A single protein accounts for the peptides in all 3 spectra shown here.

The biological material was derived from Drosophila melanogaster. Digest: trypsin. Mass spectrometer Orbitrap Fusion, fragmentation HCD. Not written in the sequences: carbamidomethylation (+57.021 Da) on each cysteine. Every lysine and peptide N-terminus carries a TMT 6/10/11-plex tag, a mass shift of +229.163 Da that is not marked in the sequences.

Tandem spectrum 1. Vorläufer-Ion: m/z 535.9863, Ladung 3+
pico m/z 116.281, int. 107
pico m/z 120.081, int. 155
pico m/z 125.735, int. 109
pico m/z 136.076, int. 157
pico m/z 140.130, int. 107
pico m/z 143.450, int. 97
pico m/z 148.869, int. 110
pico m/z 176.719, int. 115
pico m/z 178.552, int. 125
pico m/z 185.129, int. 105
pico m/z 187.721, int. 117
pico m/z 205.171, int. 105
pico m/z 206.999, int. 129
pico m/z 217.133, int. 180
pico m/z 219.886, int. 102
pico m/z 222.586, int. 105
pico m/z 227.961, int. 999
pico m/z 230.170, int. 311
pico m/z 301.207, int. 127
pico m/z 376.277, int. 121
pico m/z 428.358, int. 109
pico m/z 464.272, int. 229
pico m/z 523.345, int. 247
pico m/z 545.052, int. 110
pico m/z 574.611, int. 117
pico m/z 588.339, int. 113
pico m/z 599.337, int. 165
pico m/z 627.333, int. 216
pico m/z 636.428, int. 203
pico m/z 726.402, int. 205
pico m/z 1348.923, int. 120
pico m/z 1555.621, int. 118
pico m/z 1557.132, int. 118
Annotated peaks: 120.081: immonium F | 136.076: immonium Y | 230.170: intact tag | 301.207: b(1) | 376.277: y(1) | 464.272: b(2) | 523.345: y(2) | 599.337: a(3) | 627.333: b(3) | 636.428: y(3) | 726.402: b(4)
Best candidate: AYYVPFLFK, probability 99%

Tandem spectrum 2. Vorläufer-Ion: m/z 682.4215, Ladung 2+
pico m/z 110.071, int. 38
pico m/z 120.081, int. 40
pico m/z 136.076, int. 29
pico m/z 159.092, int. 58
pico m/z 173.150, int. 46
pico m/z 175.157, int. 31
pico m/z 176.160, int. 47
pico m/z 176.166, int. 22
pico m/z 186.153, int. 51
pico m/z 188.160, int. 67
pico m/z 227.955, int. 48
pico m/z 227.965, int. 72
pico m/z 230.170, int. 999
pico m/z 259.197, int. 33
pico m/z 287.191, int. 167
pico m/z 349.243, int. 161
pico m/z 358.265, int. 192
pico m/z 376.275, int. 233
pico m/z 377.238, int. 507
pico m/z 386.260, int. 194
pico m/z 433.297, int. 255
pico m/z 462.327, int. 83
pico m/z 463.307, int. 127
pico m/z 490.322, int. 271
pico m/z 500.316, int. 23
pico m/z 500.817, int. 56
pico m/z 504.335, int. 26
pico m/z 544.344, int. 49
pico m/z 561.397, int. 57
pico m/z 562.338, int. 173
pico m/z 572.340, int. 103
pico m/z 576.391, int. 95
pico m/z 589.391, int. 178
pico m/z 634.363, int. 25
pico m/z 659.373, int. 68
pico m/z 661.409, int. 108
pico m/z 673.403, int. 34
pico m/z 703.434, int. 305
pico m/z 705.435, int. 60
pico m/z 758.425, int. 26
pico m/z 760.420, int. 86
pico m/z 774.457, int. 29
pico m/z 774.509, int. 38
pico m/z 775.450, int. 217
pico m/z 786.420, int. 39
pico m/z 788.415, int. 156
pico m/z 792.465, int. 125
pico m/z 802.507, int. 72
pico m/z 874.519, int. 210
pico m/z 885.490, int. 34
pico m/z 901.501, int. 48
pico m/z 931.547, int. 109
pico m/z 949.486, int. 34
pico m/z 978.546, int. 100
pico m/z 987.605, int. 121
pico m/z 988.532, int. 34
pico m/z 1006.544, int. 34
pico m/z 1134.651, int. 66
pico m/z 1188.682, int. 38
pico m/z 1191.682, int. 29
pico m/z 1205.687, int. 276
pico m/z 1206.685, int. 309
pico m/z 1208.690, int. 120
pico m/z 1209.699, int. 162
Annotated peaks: 120.081: immonium F | 230.170: intact tag | 349.243: a(1) | 358.265: y(1)-18 | 376.275: y(1) | 377.238: b(1) | 433.297: y(2) | 462.327: a(2) | 490.322: b(2) | 561.397: a(3) | 562.338: y(3) | 589.391: b(3) | 661.409: y(4) | 703.434: b(4) | 758.425: y(5)-17 | 774.509: a(5) | 775.450: y(5) | 802.507: b(5) | 874.519: y(6) | 931.547: b(6) | 987.605: y(7)
Best candidate: FIVNVEGK, probability 99%

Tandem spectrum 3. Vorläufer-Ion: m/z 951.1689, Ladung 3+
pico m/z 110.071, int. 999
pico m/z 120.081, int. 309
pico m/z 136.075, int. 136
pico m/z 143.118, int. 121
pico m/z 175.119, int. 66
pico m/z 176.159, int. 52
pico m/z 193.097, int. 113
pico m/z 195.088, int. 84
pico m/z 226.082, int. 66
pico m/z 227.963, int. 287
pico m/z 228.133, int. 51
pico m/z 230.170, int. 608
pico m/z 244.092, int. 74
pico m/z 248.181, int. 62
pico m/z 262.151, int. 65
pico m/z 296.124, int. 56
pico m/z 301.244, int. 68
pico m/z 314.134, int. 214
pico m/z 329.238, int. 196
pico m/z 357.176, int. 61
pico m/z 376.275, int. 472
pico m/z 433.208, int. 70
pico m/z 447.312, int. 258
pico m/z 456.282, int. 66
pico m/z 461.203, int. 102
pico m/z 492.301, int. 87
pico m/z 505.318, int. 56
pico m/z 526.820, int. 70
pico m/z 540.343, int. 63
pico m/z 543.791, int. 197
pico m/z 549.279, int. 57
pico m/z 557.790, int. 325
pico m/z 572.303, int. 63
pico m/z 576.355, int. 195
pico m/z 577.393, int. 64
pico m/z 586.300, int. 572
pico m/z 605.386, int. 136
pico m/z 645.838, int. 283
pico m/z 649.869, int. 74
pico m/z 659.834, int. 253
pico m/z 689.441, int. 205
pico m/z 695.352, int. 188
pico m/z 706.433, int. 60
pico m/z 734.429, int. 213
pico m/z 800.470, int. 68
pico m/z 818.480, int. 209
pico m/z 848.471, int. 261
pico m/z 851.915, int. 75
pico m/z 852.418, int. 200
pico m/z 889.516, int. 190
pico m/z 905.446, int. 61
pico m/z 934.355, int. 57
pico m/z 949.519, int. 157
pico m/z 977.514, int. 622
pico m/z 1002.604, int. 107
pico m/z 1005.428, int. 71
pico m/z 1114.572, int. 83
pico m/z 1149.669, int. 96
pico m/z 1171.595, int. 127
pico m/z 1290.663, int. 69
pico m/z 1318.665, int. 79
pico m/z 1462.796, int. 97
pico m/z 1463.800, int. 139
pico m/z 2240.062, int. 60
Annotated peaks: 110.071: immonium H | 120.081: immonium F | 136.075: immonium Y | 195.088: int. HG | 226.082: int. EN-18 | 230.170: intact tag | 244.092: int. EN | 296.124: int. PTD-18 | 301.244: a(1) | 314.134: int. PTD | 329.238: b(1) | 357.176: int. LEN | 376.275: y(1) | 447.312: y(2) | 461.203: int. PTDF | 492.301: b(2) | 549.279: b(7)-17^2 | 557.790: b(7)^2 | 576.355: y(3) | 577.393: a(3) | 586.300: b(8)^2 | 605.386: b(3) | 659.834: b(9)^2 | 689.441: y(4) | 695.352: b(10)^2 | 706.433: a(4) | 734.429: b(4) | 800.470: y(5)-18 | 818.480: y(5) | 848.471: b(5) | 851.915: b(13)^2 | 889.516: y(6) | 949.519: a(6) | 977.514: b(6) | 1002.604: y(7) | 1114.572: b(7) | 1149.669: y(8) | 1171.595: b(8) | 1290.663: a(9) | 1318.665: b(9) | 1462.796: y(11) | 1463.800: y(11)+i
Best candidate: VYLENEHGFAPTDFLAEIEAK, probability 99%

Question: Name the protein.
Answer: Leucine-rich PPR motif-containing protein, mitochondrial (bsf, Q9VJ86).

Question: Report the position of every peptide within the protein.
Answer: VYLENEHGFAPTDFLAEIEAK (149-169), AYYVPFLFK (510-518), FIVNVEGK (663-670).

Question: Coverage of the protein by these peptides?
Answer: Out of 1412 residues, 38; that is 3%.